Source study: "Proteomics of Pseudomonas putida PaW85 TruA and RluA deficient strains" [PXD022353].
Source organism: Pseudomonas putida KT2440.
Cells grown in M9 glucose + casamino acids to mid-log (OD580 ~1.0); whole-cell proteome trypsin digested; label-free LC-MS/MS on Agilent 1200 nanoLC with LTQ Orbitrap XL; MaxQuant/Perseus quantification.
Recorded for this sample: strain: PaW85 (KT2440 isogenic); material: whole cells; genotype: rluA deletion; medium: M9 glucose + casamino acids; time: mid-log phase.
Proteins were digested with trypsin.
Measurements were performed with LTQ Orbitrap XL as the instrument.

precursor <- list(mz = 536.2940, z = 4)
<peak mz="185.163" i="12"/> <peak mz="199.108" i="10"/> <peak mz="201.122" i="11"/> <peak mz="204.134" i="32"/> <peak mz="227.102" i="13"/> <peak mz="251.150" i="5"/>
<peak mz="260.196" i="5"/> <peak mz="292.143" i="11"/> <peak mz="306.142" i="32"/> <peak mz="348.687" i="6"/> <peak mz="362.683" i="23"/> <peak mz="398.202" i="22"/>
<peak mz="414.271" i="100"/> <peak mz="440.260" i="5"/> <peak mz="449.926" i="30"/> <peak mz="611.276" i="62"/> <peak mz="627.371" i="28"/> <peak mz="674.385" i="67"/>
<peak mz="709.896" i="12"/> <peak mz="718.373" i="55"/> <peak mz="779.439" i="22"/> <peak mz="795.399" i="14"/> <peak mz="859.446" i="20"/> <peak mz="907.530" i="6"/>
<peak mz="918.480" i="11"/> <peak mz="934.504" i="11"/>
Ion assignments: y2+ +GK 204.134; y4+ +PL 414.271; y7+ +DIH 779.439; y8+ +K 907.530; y12++ 674.385; y12+++ 449.926; y13++ +A 709.896; b5+ 611.276; b5++ 306.142; b6++ +L 362.683; b7+ +A 795.399; b7++ 398.202; b2-NH3+ 227.102; internal HL 251.150
Peptide: DKETHLAPETLKDIHPLGK (confidence 90%)
Modified residues: none
Molecular formula: C95H156N26O30
Share of listed intensity explained: 70%
Bonds covered: 7 of 18
Species: Pseudomonas putida